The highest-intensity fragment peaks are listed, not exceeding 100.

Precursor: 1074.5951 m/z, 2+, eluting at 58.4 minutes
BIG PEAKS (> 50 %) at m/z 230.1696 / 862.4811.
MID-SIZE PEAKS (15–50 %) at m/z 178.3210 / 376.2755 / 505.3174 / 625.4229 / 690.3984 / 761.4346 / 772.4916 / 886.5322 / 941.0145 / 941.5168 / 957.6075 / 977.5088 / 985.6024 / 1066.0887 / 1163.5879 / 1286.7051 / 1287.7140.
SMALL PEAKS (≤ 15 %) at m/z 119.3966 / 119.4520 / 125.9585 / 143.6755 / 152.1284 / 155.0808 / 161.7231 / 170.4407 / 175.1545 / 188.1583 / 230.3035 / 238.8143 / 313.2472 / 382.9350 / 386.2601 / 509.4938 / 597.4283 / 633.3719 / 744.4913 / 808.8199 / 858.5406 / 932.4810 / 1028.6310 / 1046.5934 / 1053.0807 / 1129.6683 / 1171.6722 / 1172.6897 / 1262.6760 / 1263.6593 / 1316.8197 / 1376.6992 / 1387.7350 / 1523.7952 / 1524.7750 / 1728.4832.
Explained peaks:
376.2755 y1 +K[+229.1629]
505.3174 y2 +E
633.3719 y3 +Q
690.3984 y4 +G
761.4346 y5 +A
862.4811 y6 +T
977.5088 y7 +D
1163.5879 y8 +W
1376.6992 y10 +NV
941.0145 y12^2+ +K[+229.1629]F
155.0808 b2 +GP
625.4229 b4 +IK[+229.1629]
772.4916 b5 +F
886.5322 b6 +N
985.6024 b7 +V
1171.6722 b8 +W
1286.7051 b9 +D
597.4283 a4
744.4913 a5
858.5406 a6
957.6075 a7
1066.0887 p-NH3^2+
230.1696 cleaved tag
1287.7140 b9 M+1
Possible peptides:
#1 GPIK[+229.1629]FNVWDTAGQEK[+229.1629] (99%)
Modified residues: a TMT 6/10/11-plex tag on K4 and a TMT 6/10/11-plex tag on K15
Elemental formula: C93[13C]8H156N22[15N]2O27
Calculated mass: 2147.1781 Da
Precursor mass error: -1.1 ppm
Share of listed intensity explained: 73%
Bond coverage: 13 of 14
Neutral mass: 2147.176 Da
Order not shown by the fragments: G1-P2

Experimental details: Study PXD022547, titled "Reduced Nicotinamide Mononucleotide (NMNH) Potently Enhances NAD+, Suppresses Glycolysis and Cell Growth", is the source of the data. The sample derives from Homo sapiens. Digest: trypsin. Fragmentation by HCD; spectra measured on Orbitrap Fusion Lumos.